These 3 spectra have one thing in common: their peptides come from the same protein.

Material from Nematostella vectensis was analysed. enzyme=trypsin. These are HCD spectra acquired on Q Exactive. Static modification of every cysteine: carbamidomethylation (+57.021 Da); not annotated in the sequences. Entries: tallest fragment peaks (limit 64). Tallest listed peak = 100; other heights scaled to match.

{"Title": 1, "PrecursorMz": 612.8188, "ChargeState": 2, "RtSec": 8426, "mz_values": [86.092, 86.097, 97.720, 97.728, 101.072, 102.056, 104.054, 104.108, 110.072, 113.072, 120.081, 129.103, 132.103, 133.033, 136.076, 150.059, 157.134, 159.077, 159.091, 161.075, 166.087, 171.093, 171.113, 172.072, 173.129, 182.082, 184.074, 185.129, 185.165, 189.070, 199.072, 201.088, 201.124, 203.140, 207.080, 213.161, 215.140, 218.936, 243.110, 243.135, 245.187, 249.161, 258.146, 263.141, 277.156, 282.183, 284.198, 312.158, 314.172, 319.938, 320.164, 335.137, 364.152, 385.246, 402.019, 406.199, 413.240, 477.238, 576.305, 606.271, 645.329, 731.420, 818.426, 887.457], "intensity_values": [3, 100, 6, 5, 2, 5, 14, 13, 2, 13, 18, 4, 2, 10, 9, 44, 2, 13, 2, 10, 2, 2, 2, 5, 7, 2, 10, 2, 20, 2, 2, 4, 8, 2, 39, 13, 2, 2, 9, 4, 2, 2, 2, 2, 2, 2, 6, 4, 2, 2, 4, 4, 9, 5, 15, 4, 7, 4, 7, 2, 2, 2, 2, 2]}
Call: VIAEYLESLGM, probability 99%
Fragment ions: 150.06 y1; 207.08 y2; 320.16 y3; 213.16 b2; 284.20 b3; 413.24 b4; 576.31 b5; 818.43 b7; 189.07 y2-H2O; 887.46 b8-H2O; 185.17 a2; 385.25 a4; 157.13 internal IA-CO; 171.11 internal LG; 173.13 internal SL-CO; 185.13 internal IA; 201.09 internal AE; 201.12 internal SL; 215.14 internal LE-CO; 243.14 internal LE; 249.16 internal YL-CO; 258.15 internal SLG; 277.16 internal YL; 314.17 internal IAE; 364.15 internal AEY; 406.20 internal EYL; 477.24 internal IAEY; 86.10 immonium L/I; 102.06 immonium E; 104.05 immonium M; 136.08 immonium Y

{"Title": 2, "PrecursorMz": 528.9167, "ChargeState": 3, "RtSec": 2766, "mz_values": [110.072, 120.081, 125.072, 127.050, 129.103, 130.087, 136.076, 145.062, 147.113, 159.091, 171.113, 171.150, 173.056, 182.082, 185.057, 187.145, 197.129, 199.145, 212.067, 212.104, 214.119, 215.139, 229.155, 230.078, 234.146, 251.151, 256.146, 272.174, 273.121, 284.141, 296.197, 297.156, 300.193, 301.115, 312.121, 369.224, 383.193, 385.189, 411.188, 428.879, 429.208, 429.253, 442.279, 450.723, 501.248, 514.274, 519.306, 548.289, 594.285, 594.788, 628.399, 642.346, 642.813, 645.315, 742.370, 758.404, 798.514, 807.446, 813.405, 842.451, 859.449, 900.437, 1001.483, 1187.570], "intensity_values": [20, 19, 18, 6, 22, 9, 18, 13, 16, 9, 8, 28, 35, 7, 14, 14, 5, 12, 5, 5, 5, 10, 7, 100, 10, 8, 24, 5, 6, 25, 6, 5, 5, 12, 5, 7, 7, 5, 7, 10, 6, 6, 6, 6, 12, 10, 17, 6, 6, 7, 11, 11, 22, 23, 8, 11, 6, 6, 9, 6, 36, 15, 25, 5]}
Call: DGGAPWTSAGHACAVK, probability 99%
Fragment ions: 147.11 y1; 548.29 y5; 742.37 y7; 813.41 y8; 900.44 y9; 450.72 y9++; 1001.48 y10; 501.25 y10++; 1187.57 y11; 594.29 y11++; 642.81 y12++; 173.06 b2; 230.08 b3; 301.12 b4; 129.10 y1-H2O; 130.09 y1-NH3; 229.16 y2-NH3; 300.19 y3-NH3; 212.07 b3-H2O; 145.06 a2; 273.12 a4; 171.11 internal AV; 256.15 internal PW-CO; 284.14 internal PW; 385.19 internal PWT; 110.07 immonium H; 159.09 immonium W; 594.79 y11++ M+1

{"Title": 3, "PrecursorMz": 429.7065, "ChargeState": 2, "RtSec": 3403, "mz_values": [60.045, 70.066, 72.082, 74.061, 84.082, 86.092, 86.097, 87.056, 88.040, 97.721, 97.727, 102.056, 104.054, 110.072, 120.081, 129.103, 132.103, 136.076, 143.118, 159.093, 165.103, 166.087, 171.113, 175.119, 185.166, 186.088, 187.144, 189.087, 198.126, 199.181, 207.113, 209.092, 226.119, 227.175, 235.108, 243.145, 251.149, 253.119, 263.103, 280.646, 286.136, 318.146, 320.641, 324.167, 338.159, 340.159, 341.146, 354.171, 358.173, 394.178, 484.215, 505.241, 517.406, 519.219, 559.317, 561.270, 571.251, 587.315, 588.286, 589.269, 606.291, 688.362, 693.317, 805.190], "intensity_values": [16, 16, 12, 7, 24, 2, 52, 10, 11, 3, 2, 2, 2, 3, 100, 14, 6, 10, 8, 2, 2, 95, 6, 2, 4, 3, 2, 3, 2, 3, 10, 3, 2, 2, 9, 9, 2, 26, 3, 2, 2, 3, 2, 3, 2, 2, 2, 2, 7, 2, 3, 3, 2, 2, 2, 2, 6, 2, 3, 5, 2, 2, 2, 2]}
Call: NKDFTSF, probability 95%
Fragment ions: 166.09 y1; 253.12 y2; 354.17 y3; 243.15 b2; 358.17 b3; 505.24 b4; 606.29 b5; 693.32 b6; 235.11 y2-H2O; 226.12 b2-NH3; 340.16 b3-H2O; 341.15 b3-NH3; 589.27 b5-NH3; 338.16 b6-H2O++; 87.06 a1; 189.09 internal TS; 263.10 internal DF; 60.05 immonium S; 74.06 immonium T; 84.08 immonium K-NH3; 88.04 immonium D; 120.08 immonium F

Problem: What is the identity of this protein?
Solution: Profilin (NEMVEDRAFT_v1g246711, A7SQ65).

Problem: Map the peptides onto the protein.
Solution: DGGAPWTSAGHACAVK (32-47), NKDFTSF (62-68), VIAEYLESLGM (130-140).

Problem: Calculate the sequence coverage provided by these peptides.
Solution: Coverage 24% (34/140 residues).